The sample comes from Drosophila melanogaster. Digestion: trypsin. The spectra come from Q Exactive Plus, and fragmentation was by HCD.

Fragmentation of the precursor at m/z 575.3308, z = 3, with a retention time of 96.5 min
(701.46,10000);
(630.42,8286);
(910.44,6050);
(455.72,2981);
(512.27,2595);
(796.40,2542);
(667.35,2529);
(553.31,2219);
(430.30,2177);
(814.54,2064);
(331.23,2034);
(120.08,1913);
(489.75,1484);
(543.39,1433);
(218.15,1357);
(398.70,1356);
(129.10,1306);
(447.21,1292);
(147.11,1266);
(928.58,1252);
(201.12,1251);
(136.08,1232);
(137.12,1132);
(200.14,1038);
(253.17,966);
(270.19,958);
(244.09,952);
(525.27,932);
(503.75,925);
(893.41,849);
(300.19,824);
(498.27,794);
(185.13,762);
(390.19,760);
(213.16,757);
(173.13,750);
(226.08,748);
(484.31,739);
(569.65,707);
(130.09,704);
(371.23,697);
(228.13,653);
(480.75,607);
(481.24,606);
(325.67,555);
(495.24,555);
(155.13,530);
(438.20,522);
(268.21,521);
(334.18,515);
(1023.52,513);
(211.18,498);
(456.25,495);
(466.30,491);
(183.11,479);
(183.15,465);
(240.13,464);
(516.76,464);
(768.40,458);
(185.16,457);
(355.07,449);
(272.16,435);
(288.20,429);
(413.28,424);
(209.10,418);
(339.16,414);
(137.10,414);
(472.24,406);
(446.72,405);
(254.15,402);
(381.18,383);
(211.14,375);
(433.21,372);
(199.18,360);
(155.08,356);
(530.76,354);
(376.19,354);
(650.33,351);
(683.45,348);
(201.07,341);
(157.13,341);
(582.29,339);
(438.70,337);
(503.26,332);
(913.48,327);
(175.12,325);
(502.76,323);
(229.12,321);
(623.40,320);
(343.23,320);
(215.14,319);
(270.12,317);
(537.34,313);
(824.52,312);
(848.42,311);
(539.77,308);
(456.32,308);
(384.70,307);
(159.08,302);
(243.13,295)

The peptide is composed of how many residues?
It contains 16 residues.

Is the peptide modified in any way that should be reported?
None to report.

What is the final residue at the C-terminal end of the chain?
Lysine, symbol K.

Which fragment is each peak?
| m/z | ion |
|---|---|
| 147.11 | y1 |
| 218.15 | y2 |
| 331.23 | y3 |
| 430.30 | y4 |
| 543.39 | y5 |
| 630.42 | y6 |
| 701.46 | y7 |
| 814.54 | y8 |
| 928.58 | y9 |
| 270.19 | b2 |
| 553.31 | b5 |
| 667.35 | b6 |
| 334.18 | b6^2 |
| 796.40 | b7 |
| 398.70 | b7^2 |
| 910.44 | b8 |
| 455.72 | b8^2 |
| 1023.52 | b9 |
| 512.27 | b9^2 |
| 129.10 | y1-18 |
| 130.09 | y1-17 |
| 200.14 | y2-18 |
| 201.12 | y2-17 |
| 413.28 | y4-17 |
| 683.45 | y7-18 |
| 253.17 | b2-17 |
| 650.33 | b6-17 |
| 325.67 | b6-17^2 |
| 390.19 | b7-17^2 |
| 893.41 | b8-17 |
| 446.72 | b8-18^2 |
| 447.21 | b8-17^2 |
| 503.26 | b9-18^2 |
| 503.75 | b9-17^2 |
| 582.29 | b11-18^2 |
| 768.40 | a7 |
| 569.65 | p-17^3 |
| 155.08 | internal GP |
| 157.13 | internal LA-28 |
| 159.08 | internal AS |
| 185.13 | internal LA |
| 185.16 | internal IV-28 |
| 213.16 | internal IV |
| 226.08 | internal EN-18 |
| 228.13 | internal NL |
| 244.09 | internal EN |
| 254.15 | internal LAS-18 |
| 272.16 | internal LAS |
| 300.19 | internal SIV |
| 371.23 | internal ASIV |

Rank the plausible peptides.
LRGPENENLASIVLAK, probability 0.99

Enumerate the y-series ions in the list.
y1, y2, y3, y4, y5, y6, y7, y8 and y9.

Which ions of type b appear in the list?
b2, b5, b6, b7, b8 and b9.

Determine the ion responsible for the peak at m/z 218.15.
The ion observed at m/z 218.15 is y2. It represents the last 2 residues (AK), charge 1+.

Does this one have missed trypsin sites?
1 missed, following R2.